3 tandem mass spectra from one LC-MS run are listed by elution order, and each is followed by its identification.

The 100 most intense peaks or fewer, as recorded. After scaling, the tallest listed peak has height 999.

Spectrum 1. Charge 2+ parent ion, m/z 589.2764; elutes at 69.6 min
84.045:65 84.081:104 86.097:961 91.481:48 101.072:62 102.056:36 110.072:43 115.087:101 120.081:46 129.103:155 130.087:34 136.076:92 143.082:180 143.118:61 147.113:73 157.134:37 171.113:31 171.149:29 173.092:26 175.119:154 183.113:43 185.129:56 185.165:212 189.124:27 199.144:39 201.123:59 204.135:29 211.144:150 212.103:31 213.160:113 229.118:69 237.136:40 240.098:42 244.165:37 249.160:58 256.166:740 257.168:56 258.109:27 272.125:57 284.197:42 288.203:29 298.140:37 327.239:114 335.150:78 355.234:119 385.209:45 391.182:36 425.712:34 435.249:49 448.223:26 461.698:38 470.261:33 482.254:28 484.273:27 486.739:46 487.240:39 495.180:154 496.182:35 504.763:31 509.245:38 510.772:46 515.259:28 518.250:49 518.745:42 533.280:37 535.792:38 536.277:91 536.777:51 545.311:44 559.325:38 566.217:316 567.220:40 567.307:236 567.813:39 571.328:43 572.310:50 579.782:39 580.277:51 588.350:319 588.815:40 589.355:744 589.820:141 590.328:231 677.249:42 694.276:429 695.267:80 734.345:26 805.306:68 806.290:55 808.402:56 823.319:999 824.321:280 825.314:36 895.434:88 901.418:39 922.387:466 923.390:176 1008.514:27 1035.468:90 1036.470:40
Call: AALVEQAC[Carbamidomethyl]C[Carbamidomethyl]R (very high)
Modifications: carbamidomethylation on C8 and carbamidomethylation on C9
Precursor error: +0.2 ppm
Annotation: 175.119 [y1+], 335.150 [y2+], 495.180 [y3+], 566.217 [y4+], 694.276 [y5+], 823.319 [y6+], 922.387 [y7+], 461.698 [y7++], 1035.468 [y8+], 143.082 [b2+], 256.166 [b3+], 355.234 [b4+], 484.273 [b5+], 677.249 [y5-NH3+], 805.306 [y6-H2O+], 806.290 [y6-NH3+], 115.087 [a2+], 327.239 [a4+], 157.134 [internal AL-CO], 185.129 [internal AL], 185.165 [internal LV-CO], 201.123 [internal VE-CO], 213.160 [internal LV], 229.118 [internal VE], 240.098 [internal EQ-H2O], 258.109 [internal EQ], 284.197 [internal ALV], 470.261 [internal LVEQ], 84.045 [Imm-E-H2O], 86.097 [Imm-L/I], 101.072 [Imm-Q], 102.056 [Imm-E], 257.168 [b3+ 13C], 496.182 [y3+ 13C], 567.220 [y4+ 13C], 824.321 [y6+ 13C], 923.390 [y7+ 13C], 1036.470 [y8+ 13C]

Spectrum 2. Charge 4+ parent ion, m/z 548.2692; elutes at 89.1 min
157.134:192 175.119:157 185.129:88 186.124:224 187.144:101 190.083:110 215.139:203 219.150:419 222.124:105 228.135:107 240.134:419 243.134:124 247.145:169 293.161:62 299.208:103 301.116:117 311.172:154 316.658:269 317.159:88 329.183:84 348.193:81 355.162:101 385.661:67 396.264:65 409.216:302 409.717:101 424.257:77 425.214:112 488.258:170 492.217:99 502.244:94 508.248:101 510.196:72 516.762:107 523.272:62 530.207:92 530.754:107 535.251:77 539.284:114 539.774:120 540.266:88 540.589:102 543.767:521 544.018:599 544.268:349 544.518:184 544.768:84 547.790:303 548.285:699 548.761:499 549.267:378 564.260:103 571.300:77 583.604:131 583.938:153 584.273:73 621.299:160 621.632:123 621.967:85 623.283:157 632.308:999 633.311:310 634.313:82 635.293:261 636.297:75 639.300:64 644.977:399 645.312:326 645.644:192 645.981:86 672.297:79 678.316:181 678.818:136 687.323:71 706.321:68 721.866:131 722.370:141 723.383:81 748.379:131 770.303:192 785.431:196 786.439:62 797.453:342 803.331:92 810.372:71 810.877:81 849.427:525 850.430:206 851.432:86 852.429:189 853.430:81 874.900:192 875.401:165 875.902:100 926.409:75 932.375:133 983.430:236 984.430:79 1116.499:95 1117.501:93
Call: EKAIEMGRDDLDGKPEQMK (very high)
Modifications: none
Precursor error: +0.9 ppm
Annotation: 535.251 [y4+], 632.308 [y5+], 316.658 [y5++], 409.216 [y7++], 523.272 [y9++], 540.589 [y14+++], 874.900 [y15++], 583.604 [y15+++], 621.299 [y16+++], 644.977 [y17+++], 329.183 [b3+], 687.323 [b12++], 240.134 [b2-H2O+], 311.172 [b3-H2O+], 424.257 [b4-H2O+], 564.260 [b10-H2O++], 678.316 [b12-H2O++], 543.767 [p-H2O++++], 544.018 [p-NH3++++], 355.162 [internal PEQ], 317.159 [y5++ 13C], 409.717 [y7++ 13C], 544.268 [p-NH3++++ 13C], 544.518 [p-NH3++++ 13C2], 544.768 [p-NH3++++ 13C3], 583.938 [y15+++ 13C], 584.273 [y15+++ 13C2], 621.632 [y16+++ 13C], 621.967 [y16+++ 13C2], 633.311 [y5+ 13C], 634.313 [y5+ 13C2], 645.312 [y17+++ 13C], 645.644 [y17+++ 13C2], 645.981 [y17+++ 13C3], 678.818 [b12-H2O++ 13C], 875.401 [y15++ 13C], 875.902 [y15++ 13C2]

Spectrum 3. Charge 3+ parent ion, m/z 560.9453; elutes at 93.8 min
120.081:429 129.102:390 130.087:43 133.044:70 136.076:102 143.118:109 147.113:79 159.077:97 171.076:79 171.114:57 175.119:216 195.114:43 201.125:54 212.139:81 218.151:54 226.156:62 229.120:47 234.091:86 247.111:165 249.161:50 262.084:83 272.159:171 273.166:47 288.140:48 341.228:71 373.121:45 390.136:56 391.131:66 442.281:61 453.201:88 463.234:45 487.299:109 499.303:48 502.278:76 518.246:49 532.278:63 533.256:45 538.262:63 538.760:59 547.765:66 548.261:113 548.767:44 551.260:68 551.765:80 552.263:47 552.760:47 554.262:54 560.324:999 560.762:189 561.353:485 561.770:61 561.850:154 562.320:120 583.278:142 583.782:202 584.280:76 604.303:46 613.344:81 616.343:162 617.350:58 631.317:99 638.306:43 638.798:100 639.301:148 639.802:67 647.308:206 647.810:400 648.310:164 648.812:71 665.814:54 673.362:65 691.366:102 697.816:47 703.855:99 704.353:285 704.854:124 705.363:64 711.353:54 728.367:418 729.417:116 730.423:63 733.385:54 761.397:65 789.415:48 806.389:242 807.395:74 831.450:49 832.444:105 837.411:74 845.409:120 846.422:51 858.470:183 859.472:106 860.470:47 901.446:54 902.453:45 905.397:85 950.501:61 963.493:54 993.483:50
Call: RIATGNDFDESTGGLK (very high)
Modifications: none
Precursor error: +1.5 ppm
Annotation: 147.113 [y1+], 691.366 [y7+], 806.389 [y8+], 341.228 [b3+], 442.281 [b4+], 499.303 [b5+], 613.344 [b6+], 728.367 [b7+], 129.102 [y1-H2O+], 130.087 [y1-NH3+], 673.362 [y7-H2O+], 697.816 [y14-NH3++], 711.353 [b7-NH3+], 551.260 [b10-H2O++], 120.081 [Imm-F], 551.765 [b10-H2O++ 13C], 552.263 [b10-H2O++ 13C2], 552.760 [b10-H2O++ 13C3], 807.395 [y8+ 13C]
Probable second peptide in the scan: C[Carbamidomethyl]TELEAQLR, charge 2, m/z 560.28; its peaks: 175.119 [y1+], 391.131 [b3+], 487.299 [y4+], 616.343 [y5+], 858.470 [y7+]

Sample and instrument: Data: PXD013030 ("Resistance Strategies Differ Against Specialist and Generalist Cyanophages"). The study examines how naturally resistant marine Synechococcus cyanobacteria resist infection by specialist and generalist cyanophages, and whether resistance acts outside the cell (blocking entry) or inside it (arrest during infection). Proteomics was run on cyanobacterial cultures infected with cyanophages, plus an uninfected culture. Sample details: organism: Synechococcus; treatment: cyanophage infection. The enzyme used for digestion was trypsin. Precursors were fragmented using HCD; instrument: Q Exactive.